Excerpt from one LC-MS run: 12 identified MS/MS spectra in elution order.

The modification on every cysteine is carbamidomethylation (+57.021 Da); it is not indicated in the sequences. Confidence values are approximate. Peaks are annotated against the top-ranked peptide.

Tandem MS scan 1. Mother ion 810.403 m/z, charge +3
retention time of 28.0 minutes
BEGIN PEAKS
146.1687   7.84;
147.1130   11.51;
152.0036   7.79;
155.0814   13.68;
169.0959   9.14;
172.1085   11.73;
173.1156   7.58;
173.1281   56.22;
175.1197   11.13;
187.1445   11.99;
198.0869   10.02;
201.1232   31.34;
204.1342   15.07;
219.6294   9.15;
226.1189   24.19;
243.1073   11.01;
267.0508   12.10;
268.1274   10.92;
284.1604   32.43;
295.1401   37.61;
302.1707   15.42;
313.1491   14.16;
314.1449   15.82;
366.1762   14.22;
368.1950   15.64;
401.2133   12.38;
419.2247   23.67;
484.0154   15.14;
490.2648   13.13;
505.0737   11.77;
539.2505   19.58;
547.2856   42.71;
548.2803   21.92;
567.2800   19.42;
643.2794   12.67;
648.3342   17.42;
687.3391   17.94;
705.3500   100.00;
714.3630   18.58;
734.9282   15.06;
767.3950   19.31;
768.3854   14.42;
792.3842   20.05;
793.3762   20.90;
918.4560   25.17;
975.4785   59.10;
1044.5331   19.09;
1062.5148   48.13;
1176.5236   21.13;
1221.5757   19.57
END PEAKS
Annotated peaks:
147.1130 → y1
204.1342 → y2
419.2247 → y5
490.2648 → y6
547.2856 → y7
648.3342 → y8
705.3500 → y9
918.4560 → y12
975.4785 → y13
1062.5148 → y14
567.2800 → y15^2
201.1232 → b2
302.1707 → b3
401.2133 → y5-18
687.3391 → y9-18
284.1604 → b3-18
767.3950 → b9-18
768.3854 → b9-17
173.1281 → a2
155.0814 → internal PG
169.0959 → internal AP
226.1189 → internal APG
243.1073 → internal GGQ
313.1491 → internal PGAS
314.1449 → internal GGQA
368.1950 → internal AQAP
Sequences that fit:
* SITVGGQAAQAPGASASGGGVGTGAGGTGK [0.90]
Elemental formula: C98H165N33O39
Intensity explained: 65%
Bond coverage: 13 of 29
Taxon: Madurella mycetomatis
Order taken from the database: S1-I2, V4-S15, G19-V21, G26-T28

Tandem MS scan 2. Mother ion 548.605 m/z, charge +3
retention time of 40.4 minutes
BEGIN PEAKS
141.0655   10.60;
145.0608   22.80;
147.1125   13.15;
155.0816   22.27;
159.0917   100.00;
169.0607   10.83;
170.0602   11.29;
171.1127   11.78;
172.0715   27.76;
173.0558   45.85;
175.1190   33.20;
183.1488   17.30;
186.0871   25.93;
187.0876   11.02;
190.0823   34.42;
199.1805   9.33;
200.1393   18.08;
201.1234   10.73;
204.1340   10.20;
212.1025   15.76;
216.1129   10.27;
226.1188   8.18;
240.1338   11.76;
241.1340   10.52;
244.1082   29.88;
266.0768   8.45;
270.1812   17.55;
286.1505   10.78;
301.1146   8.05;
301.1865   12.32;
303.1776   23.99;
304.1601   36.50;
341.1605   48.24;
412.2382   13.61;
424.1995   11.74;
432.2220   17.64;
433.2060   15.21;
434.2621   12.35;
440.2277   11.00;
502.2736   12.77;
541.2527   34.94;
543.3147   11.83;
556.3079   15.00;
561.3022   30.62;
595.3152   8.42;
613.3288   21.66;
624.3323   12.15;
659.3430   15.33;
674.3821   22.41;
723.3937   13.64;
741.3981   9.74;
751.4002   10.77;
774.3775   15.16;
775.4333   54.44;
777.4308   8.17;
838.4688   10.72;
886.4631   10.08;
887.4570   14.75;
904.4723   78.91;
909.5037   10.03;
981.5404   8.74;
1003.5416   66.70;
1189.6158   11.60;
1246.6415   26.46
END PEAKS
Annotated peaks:
175.1190 → y1
304.1601 → y2
433.2060 → y3
561.3022 → y4
674.3821 → y5
775.4333 → y6
904.4723 → y7
1003.5416 → y8
502.2736 → y8^2
1189.6158 → y9
595.3152 → y9^2
1246.6415 → y10
173.0558 → b2
301.1146 → b3
286.1505 → y2-18
886.4631 → y7-18
145.0608 → a2
155.0816 → internal PG
186.0871 → internal GQ
216.1129 → internal GW-28
226.1188 → internal QP
244.1082 → internal GW
341.1605 → internal PGW
440.2277 → internal PGWV
159.0917 → imm W
Sequences that fit:
* DGQPGWVETLKEER [0.99]
Elemental formula: C71H110N20O25
Intensity explained: 57%
Bond coverage: 12 of 13
Taxon: Madurella mycetomatis
Order taken from the database: D1-G2

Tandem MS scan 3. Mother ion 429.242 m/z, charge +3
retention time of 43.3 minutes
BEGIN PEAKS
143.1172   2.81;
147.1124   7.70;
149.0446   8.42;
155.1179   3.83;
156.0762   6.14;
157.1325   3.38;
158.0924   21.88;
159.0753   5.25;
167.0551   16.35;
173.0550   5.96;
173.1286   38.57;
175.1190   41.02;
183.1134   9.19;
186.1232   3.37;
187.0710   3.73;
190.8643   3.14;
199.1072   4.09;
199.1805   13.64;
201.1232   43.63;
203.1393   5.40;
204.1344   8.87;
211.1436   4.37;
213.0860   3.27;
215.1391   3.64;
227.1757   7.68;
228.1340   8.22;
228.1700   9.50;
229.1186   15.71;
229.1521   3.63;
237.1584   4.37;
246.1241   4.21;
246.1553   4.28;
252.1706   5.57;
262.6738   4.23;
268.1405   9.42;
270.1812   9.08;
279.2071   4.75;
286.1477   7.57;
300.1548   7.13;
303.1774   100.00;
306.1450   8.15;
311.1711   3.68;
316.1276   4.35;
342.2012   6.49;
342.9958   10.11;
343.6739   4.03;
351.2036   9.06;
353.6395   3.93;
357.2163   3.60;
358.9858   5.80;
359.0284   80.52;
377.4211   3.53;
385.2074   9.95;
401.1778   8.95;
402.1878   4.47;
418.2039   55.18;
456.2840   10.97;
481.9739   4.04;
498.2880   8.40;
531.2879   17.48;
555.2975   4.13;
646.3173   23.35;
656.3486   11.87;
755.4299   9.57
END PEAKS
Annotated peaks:
175.1190 → y1
246.1553 → y2
303.1774 → y3
418.2039 → y4
531.2879 → y5
646.3173 → y6
228.1700 → b2
456.2840 → b4
755.4299 → b7
158.0924 → y1-17
286.1477 → y3-17
401.1778 → y4-17
211.1436 → b2-17
159.0753 → internal AD-28
173.0550 → internal DG
187.0710 → internal AD
201.1232 → internal LD-28
229.1186 → internal LD
300.1548 → internal DLA
342.2012 → internal LDL
Sequences that fit:
* VKLDLADLDGAR [0.99]
Elemental formula: C55H96N16O19
Intensity explained: 51%
Bond coverage: 8 of 11
Taxon: Madurella mycetomatis
Order taken from the database: V1-K2, L3-D4, L5-A6

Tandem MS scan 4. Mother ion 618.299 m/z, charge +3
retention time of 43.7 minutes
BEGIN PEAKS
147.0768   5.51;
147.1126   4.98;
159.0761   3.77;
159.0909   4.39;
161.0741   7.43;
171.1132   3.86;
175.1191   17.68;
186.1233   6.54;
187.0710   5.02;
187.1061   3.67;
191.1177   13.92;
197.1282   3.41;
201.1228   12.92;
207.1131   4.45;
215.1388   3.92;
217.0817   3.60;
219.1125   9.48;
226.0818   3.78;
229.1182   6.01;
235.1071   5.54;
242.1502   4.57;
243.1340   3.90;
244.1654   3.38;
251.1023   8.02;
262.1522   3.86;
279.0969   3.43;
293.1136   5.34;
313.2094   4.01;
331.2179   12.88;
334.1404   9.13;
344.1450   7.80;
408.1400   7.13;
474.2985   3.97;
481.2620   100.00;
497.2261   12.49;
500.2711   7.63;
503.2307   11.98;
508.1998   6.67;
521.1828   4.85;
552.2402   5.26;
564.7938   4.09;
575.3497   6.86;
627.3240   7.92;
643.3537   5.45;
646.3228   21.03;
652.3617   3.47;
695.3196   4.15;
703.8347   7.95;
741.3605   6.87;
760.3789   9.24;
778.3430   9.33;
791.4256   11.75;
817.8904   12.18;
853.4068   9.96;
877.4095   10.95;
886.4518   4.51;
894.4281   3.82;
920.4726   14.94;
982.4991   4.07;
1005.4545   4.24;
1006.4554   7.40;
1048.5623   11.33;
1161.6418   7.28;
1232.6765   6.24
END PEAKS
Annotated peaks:
175.1191 → y1
331.2179 → y2
886.4518 → y7
500.2711 → y8^2
564.7938 → y9^2
646.3228 → y10^2
703.8347 → y11^2
760.3789 → y12^2
817.8904 → y13^2
853.4068 → y14^2
219.1125 → b2
334.1404 → b3
313.2094 → y2-18
627.3240 → y5-17
741.3605 → y6-17
982.4991 → y8-17
695.3196 → y11-17^2
191.1177 → a2
344.1450 → internal DLD
408.1400 → internal DYE
Sequences that fit:
* FADLDYELQNPTDRR [0.99]
Elemental formula: C80H121N23O28
Intensity explained: 33%
Bond coverage: 10 of 14
Taxon: Madurella mycetomatis
Order taken from the database: Q9-D13

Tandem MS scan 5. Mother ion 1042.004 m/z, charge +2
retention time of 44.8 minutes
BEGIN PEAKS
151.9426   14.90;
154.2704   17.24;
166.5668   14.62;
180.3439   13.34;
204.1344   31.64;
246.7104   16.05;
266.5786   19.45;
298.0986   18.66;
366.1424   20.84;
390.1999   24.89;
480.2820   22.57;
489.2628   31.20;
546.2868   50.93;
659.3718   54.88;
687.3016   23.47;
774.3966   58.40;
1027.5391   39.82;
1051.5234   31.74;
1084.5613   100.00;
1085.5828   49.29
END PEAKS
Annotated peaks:
204.1344 → y2
390.1999 → y4
489.2628 → y5
546.2868 → y6
659.3718 → y7
774.3966 → y8
1027.5391 → y11
1084.5613 → y12
Sequences that fit:
* GGGAGDGQSAAGIGPGVDLGVGEGK [0.90]
Elemental formula: C85H139N27O34
Intensity explained: 60%
Bond coverage: 8 of 24
Taxon: Madurella mycetomatis
Order taken from the database: G1-I13, P15-V17, G22-E23, G24-K25

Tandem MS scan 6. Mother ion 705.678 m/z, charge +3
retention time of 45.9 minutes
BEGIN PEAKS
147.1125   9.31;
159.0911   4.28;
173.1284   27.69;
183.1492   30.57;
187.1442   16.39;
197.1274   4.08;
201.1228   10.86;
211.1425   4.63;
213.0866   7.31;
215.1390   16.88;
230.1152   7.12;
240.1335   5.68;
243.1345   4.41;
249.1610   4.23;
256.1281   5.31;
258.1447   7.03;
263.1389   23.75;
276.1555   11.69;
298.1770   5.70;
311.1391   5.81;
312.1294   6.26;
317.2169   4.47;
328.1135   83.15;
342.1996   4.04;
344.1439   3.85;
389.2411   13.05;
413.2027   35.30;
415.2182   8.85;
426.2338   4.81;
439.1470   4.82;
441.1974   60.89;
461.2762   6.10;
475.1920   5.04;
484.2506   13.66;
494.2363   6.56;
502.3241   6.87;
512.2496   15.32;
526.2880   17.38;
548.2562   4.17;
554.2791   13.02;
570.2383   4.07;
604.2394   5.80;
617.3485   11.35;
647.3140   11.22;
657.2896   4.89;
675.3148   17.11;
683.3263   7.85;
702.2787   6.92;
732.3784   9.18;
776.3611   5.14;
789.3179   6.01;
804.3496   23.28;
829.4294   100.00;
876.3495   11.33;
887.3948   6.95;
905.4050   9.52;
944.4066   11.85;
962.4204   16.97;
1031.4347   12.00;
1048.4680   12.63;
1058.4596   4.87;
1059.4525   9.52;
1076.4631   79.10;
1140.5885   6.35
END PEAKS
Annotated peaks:
147.1125 → y1
276.1555 → y2
389.2411 → y3
502.3241 → y4
617.3485 → y5
732.3784 → y6
829.4294 → y7
415.2182 → y7^2
201.1228 → b2
512.2496 → b5
675.3148 → b6
804.3496 → b7
905.4050 → b8
962.4204 → b9
1076.4631 → b10
258.1447 → y2-18
494.2363 → b5-18
657.2896 → b6-18
887.3948 → b8-18
944.4066 → b9-18
1058.4596 → b10-18
683.3263 → b13-18^2
173.1284 → a2
484.2506 → a5
647.3140 → a6
776.3611 → a7
1048.4680 → a10
183.1492 → internal PI-28
211.1425 → internal PI
213.0866 → internal PD
215.1390 → internal IE-28
243.1345 → internal IE
312.1294 → internal SSH
328.1135 → internal PDD
342.1996 → internal DLI
344.1439 → internal DDL
441.1974 → internal IPDD
475.1920 → internal SSHY
554.2791 → internal PDDLI
Sequences that fit:
* SLSSHYETGNPIPDDLIEK [0.99]
Elemental formula: C92H143N23O34
Intensity explained: 76%
Bond coverage: 14 of 18
Taxon: Madurella mycetomatis
Order taken from the database: S1-L2, S3-H5, P11-I12

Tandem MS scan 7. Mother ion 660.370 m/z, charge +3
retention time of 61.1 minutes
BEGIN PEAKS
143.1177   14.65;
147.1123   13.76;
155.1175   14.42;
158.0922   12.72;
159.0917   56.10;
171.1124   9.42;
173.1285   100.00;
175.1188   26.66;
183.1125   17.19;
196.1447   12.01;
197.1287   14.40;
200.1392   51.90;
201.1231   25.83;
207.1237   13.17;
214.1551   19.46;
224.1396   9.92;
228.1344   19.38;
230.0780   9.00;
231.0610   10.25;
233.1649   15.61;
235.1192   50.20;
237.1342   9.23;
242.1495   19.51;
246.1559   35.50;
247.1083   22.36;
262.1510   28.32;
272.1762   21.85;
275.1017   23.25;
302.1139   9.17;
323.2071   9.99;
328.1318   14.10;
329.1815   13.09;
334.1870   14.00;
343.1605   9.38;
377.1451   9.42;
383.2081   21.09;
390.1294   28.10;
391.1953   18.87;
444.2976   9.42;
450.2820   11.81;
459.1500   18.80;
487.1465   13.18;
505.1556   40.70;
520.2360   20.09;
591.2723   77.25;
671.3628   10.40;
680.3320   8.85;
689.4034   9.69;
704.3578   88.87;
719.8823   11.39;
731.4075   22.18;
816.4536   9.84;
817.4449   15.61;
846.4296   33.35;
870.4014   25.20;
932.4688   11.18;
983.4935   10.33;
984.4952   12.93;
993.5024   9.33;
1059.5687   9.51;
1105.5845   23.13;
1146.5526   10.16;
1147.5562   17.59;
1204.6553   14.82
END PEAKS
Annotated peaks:
147.1123 → y1
689.4034 → y5
1105.5845 → y9
1204.6553 → y10
671.3628 → y11^2
719.8823 → y12^2
201.1231 → b2
329.1815 → b3
817.4449 → y14-17^2
183.1125 → b2-18
173.1285 → a2
334.1870 → internal VPH
159.0917 → imm W
Sequences that fit:
* TVQIVPHVTDSIKDWLK [0.99]
Elemental formula: C91H147N23O26
Intensity explained: 24%
Bond coverage: 8 of 16
Taxon: Madurella mycetomatis
Order taken from the database: T1-V2, I4-V5, T9-I12, K13-L16

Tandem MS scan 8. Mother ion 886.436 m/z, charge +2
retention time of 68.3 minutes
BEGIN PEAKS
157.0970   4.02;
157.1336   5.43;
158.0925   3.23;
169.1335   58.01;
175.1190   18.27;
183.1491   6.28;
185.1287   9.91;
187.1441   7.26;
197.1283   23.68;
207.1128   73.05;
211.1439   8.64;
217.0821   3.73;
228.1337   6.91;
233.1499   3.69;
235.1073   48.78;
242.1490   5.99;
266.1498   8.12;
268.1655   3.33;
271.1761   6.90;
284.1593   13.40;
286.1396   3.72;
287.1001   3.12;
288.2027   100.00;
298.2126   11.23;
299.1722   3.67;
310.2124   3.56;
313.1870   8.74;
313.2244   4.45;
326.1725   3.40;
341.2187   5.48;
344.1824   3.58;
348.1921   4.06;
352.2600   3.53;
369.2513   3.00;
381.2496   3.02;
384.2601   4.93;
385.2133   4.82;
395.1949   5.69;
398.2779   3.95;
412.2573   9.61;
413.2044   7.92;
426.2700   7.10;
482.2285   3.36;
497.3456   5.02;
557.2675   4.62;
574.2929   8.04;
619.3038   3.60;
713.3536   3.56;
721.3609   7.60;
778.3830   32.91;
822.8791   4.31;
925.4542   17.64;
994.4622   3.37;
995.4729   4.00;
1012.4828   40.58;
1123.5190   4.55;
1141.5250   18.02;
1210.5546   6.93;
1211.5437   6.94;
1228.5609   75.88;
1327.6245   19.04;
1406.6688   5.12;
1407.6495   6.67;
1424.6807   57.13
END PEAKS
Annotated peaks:
175.1190 → y1
288.2027 → y2
574.2929 → y5
721.3609 → y6
778.3830 → y7
925.4542 → y8
1012.4828 → y9
1141.5250 → y10
1228.5609 → y11
1327.6245 → y12
1424.6807 → y13
235.1073 → b2
348.1921 → b3
158.0925 → y1-17
271.1761 → y2-17
557.2675 → y5-17
1123.5190 → y10-18
1210.5546 → y11-18
1406.6688 → y13-18
1407.6495 → y13-17
207.1128 → a2
169.1335 → internal PV-28
183.1491 → internal LP-28
197.1283 → internal PV
211.1439 → internal LP
217.0821 → internal SE
266.1498 → internal PVS-18
284.1593 → internal PVS
286.1396 → internal GDL
287.1001 → internal NGD
310.2124 → internal LPV
413.2044 → internal PVSE
Sequences that fit:
* AYLPVSESFGFNGDLR [0.99]
Elemental formula: C81H118N20O25
Intensity explained: 81%
Bond coverage: 12 of 15
Taxon: Madurella mycetomatis
Order taken from the database: A1-Y2, N12-D14

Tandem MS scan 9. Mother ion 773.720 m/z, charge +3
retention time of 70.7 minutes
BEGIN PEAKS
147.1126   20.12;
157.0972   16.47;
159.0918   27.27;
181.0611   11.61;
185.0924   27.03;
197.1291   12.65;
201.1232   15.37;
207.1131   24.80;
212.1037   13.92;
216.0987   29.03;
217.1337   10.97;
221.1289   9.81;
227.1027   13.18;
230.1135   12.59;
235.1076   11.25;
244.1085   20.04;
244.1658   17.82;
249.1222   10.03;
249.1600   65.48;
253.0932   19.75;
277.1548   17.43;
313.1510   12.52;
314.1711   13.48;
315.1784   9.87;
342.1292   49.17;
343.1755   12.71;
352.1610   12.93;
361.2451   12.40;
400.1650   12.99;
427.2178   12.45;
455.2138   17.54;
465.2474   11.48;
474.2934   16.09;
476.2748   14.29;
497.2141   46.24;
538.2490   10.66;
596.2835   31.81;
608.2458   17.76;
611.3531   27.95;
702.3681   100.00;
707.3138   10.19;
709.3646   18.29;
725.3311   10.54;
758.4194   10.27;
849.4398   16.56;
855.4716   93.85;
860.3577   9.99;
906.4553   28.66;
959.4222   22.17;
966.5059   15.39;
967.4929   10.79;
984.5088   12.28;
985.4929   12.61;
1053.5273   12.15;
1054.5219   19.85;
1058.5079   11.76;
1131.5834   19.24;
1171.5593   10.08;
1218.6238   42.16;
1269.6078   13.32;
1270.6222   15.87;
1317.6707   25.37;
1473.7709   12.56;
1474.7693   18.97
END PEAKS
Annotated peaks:
147.1126 → y1
474.2934 → y4
611.3531 → y5
758.4194 → y6
855.4716 → y7
984.5088 → y8
1131.5834 → y9
1218.6238 → y10
1317.6707 → y11
1473.7709 → y13
230.1135 → b3
966.5059 → y8-18
967.4929 → y8-17
212.1037 → b3-18
313.1510 → b4-18
343.1755 → internal WGV
352.1610 → internal HDV
465.2474 → internal HDVL
497.2141 → internal PFHD
596.2835 → internal PFHDV
709.3646 → internal PFHDVL
159.0918 → imm W
1474.7693 → y13 13C
Sequences that fit:
* GATTNSQWGVVSFEPFHDVLK [0.99]
Elemental formula: C106H155N27O32
Intensity explained: 40%
Bond coverage: 11 of 20
Taxon: Madurella mycetomatis
Order taken from the database: G1-T3, T4-W8, G9-V10, D18-L20
Probable second peptide in the scan: LYDTFGFPEDLTK (2+), giving b2 277.1548, y3 361.2451, y4 476.2748, y6 702.3681, y7 849.4398, y8 906.4553, y9 1053.5273, y11 1269.6078

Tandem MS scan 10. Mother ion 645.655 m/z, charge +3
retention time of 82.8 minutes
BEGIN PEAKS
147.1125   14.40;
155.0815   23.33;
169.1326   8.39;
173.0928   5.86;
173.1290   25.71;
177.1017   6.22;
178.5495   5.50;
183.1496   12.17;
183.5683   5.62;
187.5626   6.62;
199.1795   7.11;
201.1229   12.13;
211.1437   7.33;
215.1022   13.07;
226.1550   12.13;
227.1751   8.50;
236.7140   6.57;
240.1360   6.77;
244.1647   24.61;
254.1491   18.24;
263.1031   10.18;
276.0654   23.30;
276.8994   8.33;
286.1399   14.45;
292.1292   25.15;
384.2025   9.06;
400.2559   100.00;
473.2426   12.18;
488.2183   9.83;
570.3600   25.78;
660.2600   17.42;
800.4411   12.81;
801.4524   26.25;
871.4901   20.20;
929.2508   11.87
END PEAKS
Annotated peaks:
147.1125 → y1
400.2559 → y4
570.3600 → y6
800.4411 → y8
871.4901 → y9
286.1399 → b3
660.2600 → b6
254.1491 → internal PGV
488.2183 → internal LCDV
Sequences that fit:
* GDLCDVLYQATEGLPGVK [0.90]
Elemental formula: C84H135N21O29S
Intensity explained: 42%
Bond coverage: 7 of 17
Taxon: Madurella mycetomatis
Order taken from the database: G1-L3, C4-V6, L7-Q9, T11-E12, G13-L14, P15-V17

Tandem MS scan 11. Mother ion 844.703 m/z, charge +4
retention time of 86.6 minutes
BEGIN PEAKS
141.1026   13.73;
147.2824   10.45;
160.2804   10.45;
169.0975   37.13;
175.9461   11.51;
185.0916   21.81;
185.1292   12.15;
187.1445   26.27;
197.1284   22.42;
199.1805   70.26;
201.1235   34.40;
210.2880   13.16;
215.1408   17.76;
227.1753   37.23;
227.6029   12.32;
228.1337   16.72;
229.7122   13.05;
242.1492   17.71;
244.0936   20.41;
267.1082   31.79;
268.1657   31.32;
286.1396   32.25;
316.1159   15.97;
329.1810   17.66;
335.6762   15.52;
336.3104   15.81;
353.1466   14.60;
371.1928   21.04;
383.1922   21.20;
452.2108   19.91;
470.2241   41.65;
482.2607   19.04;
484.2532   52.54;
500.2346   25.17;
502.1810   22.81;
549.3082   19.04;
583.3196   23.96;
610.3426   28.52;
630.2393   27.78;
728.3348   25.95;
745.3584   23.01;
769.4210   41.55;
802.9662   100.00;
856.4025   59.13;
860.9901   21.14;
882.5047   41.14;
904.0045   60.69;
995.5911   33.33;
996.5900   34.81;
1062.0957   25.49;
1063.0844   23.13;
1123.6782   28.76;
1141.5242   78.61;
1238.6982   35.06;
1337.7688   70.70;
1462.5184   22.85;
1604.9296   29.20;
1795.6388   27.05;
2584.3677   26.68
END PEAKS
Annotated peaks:
484.2532 → y4
583.3196 → y5
228.1337 → y6^3
769.4210 → y7
882.5047 → y8
995.5911 → y9
1123.6782 → y10
1238.6982 → y11
1337.7688 → y12
1604.9296 → y15
802.9662 → y15^2
904.0045 → y17^2
227.1753 → b2
728.3348 → b7
856.4025 → b8
1141.5242 → b11
201.1235 → y2-17
329.1810 → y3-18
199.1805 → a2
141.1026 → internal PA-28
169.0975 → internal PA
185.1292 → internal LA
242.1492 → internal QL
244.0936 → internal DQ
267.1082 → internal HE
268.1657 → internal PAV
286.1396 → internal LGD
316.1159 → internal GEE
371.1928 → internal LAGE
383.1922 → internal DPAV
482.2607 → internal PAVVD
996.5900 → y9 13C
Sequences that fit:
* ILAGEEDQLGDITTLSDPAVVDKIISVVHEAK [0.90]
Elemental formula: C148H247N37O52
Intensity explained: 68%
Bond coverage: 15 of 31
Taxon: Madurella mycetomatis
Order taken from the database: A3-D7, L9-D11, I12-L15, S16-D17, P18-V20, H29-K32

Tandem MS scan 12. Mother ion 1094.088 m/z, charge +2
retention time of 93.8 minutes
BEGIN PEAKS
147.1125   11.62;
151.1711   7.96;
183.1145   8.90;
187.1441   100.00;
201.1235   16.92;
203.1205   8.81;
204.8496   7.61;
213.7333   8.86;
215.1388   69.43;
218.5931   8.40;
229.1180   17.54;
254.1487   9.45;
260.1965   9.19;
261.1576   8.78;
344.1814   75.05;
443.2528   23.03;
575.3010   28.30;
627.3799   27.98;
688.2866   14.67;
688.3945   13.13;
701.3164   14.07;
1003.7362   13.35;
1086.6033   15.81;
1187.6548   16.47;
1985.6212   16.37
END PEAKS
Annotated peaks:
147.1125 → y1
260.1965 → y2
575.3010 → y5
688.3945 → y6
1086.6033 → y10
1187.6548 → y11
215.1388 → b2
344.1814 → b3
443.2528 → b4
187.1441 → a2
201.1235 → internal EV-28
229.1180 → internal EV
Sequences that fit:
* TIEVIDDTLTGEVLLDEALK [0.90]
Elemental formula: C96H163N21O36
Intensity explained: 72%
Bond coverage: 9 of 19
Taxon: Madurella mycetomatis
Order taken from the database: T1-I2, I5-L9, G11-L14, D16-A18

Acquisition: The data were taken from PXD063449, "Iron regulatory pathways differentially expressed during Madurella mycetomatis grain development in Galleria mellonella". The specimen is from Madurella mycetomatis. Madurella mycetomatis grain formation was studied in a Galleria mellonella larval infection model by transcriptomics. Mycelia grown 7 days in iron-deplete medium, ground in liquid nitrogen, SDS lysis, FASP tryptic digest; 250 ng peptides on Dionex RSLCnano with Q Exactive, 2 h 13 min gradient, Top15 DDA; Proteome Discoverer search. Recorded for this sample: strain: MM55; material: mycelia; treatment: iron limitation; time: 7 days; medium: iron-deplete yeast nitrogen base with glucose and glutamine, pH 6.5; extract: SDS lysate, FASP tryptic digest. The peptides result from digestion with trypsin. MS instrument: Q Exactive | fragmentation: HCD.